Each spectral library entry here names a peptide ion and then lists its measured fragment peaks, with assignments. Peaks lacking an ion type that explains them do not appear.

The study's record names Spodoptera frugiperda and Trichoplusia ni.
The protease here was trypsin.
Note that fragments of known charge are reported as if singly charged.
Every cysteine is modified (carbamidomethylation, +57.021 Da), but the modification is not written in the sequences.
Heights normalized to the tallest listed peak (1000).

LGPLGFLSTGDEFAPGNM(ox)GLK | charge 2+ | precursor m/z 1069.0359
120.081  113 imm F;
129.102  55 y1-18;
147.113  77 y1;
240.170  67 a3;
268.166  457 b3;
317.218  75 y3;
318.181  122 int LGF;
325.187  92 int GPLG;
400.256  61 y4-64;
410.276  155 a5;
415.234  141 int PLGF;
416.160  54 int PGNM(ox);
438.273  78 b5;
528.319  59 int PLGFL;
557.345  200 a6;
567.328  79 b6-18;
571.322  51 y6-64;
585.340  248 b6;
586.265  71 int PGNM(ox)GL;
635.316  51 y6;
668.372  901 y7-64;
670.422  64 a7;
680.413  47 b7-18;
698.424  66 b7;
715.349  66 y7-17;
732.370  1000 y7;
739.411  168 y8-64;
803.408  206 y8;
886.484  73 y9-64;
950.473  99 y9;
1015.522  79 y10-64;
1079.516  78 y10;
1187.569  139 y12-64;
1251.572  114 y12;
1288.615  130 y13-64;
1352.609  48 y13;
1353.629  52 y13+i;
1375.650  249 y14-64;
1439.648  152 y14;
1488.734  122 y15-64;
1692.824  76 y17-64
Conf.: 99%